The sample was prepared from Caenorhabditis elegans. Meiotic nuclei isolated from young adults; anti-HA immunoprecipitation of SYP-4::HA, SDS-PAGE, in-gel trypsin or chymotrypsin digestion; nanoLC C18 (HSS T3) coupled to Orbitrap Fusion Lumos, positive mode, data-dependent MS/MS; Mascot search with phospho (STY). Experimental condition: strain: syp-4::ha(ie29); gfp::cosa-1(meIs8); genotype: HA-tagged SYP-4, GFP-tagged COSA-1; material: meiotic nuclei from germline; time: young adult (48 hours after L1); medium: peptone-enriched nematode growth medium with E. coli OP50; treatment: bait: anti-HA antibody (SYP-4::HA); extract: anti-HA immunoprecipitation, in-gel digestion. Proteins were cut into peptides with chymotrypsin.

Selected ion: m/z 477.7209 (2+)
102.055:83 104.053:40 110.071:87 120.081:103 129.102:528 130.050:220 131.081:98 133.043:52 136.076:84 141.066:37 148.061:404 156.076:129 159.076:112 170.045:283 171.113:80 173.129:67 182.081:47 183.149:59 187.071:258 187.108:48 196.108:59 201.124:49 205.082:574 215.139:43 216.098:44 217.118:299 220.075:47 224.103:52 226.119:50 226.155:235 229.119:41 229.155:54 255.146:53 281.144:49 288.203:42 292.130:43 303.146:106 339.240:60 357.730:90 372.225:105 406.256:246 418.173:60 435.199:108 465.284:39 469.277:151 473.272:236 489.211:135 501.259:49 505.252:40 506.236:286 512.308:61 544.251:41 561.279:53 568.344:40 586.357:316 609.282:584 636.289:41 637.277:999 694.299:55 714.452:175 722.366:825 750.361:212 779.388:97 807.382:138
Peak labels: 148.061 -> y1 +E, 205.082 -> y2 +G, 435.199 -> b3 +YRD, 506.236 -> b4 +A, 637.277 -> b5 +M, 750.361 -> b6 +I, 807.382 -> b7 +G, 130.050 -> y1-H2O, 187.071 -> y2-H2O, 303.146 -> b2-NH3, 418.173 -> b3-NH3, 489.211 -> b4-NH3, 609.282 -> a5, 722.366 -> a6, 779.388 -> a7, 102.055 -> imm(E), 104.053 -> imm(M), 136.076 -> imm(Y)
Peptide: YRDAMIGE 99%
Error: -0.4 ppm
Bond coverage: 5 of 7
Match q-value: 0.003
Source protein: Short/branched chain specific acyl-CoA dehydrogenase, mitochondrial (acdh-1, H2KZG6)
Protein positions: 395-402
Observed mass: 953.427 Da
Residues whose order the peaks leave open: Y1-D3